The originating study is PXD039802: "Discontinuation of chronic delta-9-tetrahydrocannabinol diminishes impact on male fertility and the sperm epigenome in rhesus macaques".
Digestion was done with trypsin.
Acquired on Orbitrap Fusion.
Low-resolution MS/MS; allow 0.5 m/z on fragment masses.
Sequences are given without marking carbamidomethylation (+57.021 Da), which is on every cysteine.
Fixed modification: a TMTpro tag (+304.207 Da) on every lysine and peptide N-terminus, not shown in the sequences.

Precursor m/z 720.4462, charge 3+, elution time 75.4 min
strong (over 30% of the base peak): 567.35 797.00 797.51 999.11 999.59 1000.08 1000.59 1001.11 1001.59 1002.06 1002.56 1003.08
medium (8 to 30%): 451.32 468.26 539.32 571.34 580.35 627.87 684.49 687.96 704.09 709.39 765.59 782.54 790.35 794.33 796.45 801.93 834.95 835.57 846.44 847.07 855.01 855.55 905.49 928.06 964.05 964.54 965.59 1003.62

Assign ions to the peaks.
451.32  y1
580.35  y2
709.39  y3
571.34  y4++
627.87  y5++
684.49  y6++
797.00  y8++
468.26  b1
567.35  b2
905.49  b5
790.35  b8++
855.01  b9++
539.32  a2

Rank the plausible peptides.
* YVPQLLKEEK: firm

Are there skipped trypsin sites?
Missed cleavages: 1; C-terminal to K7.